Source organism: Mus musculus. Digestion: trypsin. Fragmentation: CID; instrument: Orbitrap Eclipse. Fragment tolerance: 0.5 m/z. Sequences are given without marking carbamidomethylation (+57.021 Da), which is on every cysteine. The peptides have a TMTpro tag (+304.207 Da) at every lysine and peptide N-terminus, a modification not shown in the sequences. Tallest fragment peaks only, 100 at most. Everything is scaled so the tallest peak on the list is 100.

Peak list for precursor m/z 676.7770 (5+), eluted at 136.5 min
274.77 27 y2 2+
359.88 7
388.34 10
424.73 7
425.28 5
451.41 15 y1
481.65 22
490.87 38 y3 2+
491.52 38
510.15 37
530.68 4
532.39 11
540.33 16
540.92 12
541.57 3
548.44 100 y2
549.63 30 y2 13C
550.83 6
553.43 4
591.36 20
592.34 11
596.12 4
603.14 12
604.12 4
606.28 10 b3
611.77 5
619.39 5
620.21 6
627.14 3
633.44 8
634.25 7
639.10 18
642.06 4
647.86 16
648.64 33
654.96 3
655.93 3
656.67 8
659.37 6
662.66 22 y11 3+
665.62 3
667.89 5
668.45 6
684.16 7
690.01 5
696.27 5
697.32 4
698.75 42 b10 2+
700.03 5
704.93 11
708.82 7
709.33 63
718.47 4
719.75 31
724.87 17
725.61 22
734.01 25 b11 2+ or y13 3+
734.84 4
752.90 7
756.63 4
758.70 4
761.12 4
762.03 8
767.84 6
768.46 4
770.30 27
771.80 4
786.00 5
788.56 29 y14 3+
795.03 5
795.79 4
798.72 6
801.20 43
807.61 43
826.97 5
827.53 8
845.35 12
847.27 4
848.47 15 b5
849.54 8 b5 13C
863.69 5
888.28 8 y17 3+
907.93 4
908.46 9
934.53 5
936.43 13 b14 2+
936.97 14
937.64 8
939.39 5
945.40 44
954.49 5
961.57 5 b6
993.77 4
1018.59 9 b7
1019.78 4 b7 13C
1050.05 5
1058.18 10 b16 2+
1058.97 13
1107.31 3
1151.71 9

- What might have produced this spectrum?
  {"ETAIELGYLTAEQFDEWVKPK": "99%"}

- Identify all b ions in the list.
  b3, b5, b6, b7, b10, b14 and b16.

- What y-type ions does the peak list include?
  y1, y2, y3, y11, y14 and y17.